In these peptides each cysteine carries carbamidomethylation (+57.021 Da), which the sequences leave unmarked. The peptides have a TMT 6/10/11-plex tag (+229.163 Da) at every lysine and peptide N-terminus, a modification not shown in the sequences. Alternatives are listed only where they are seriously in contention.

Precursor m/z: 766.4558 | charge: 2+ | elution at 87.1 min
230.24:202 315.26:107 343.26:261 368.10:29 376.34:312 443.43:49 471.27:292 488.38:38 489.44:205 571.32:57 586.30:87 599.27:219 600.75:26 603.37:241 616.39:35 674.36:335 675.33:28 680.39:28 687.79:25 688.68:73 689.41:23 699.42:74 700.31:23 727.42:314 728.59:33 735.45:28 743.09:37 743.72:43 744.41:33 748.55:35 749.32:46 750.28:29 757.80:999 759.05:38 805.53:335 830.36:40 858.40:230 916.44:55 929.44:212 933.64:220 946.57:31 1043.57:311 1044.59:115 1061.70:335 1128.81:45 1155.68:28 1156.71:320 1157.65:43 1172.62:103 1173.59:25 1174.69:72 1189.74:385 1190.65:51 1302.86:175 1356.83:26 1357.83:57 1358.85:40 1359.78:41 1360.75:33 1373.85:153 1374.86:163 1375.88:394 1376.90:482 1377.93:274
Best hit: LQQQMANLK (confidence 99%)
Modifications: only the fixed ones | Formula: C61[13C]8H120N16[15N]2O18S | Precursor mass error: +0.8 ppm | Intensity explained: 69% | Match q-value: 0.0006 | Protein match: Prefoldin subunit 3 (PAPYR_6203, A0ABQ8UH28) | Protein positions: 65-73 | Organism: Paratrimastix pyriformis | Measured neutral mass: 1530.897 Da | Order not shown by the fragments: none
Peak labels:
230.24 202 ?
315.26 107 a1
343.26 261 b1
368.10 29 ?
376.34 312 y1
443.43 49 a2
471.27 292 b2
488.38 38 ?
489.44 205 y2
571.32 57 a3
586.30 87 y3-NH3
599.27 219 b3
600.75 26 ?
603.37 241 y3
616.39 35 ?
674.36 335 y4
675.33 28 y4 isotope
680.39 28 ?
687.79 25 ?
688.68 73 ?
689.41 23 ?
699.42 74 a4
700.31 23 ?
727.42 314 b4
728.59 33 b4 isotope
735.45 28 ?
743.09 37 ?
743.72 43 ?
744.41 33 ?
748.55 35 ?
749.32 46 ?
750.28 29 ?
757.80 999 precursor-H2O 2+
759.05 38 ?
805.53 335 y5
830.36 40 ?
858.40 230 b5
916.44 55 y6-NH3
929.44 212 b6
933.64 220 y6
946.57 31 ?
1043.57 311 b7
1044.59 115 b7 isotope
1061.70 335 y7
1128.81 45 ?
1155.68 28 ?
1156.71 320 b8
1157.65 43 b8 isotope
1172.62 103 y8-NH3
1173.59 25 y8-NH3 isotope
1174.69 72 ?
1189.74 385 y8
1190.65 51 y8 isotope
1302.86 175 ?
1356.83 26 ?
1357.83 57 ?
1358.85 40 ?
1359.78 41 ?
1360.75 33 ?
1373.85 153 ?
1374.86 163 ?
1375.88 394 ?
1376.90 482 ?
1377.93 274 ?

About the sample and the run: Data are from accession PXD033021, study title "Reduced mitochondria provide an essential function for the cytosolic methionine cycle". The origin of the sample is Paratrimastix pyriformis. Recorded for this sample: material: cells; tmt channels: differential centrifugation subcellular fractions (LOPIT). Enzyme: trypsin. Peptides were fragmented with CID and the spectra were recorded on Orbitrap Fusion. Fragments were measured at unit resolution, so match them within 0.5 m/z.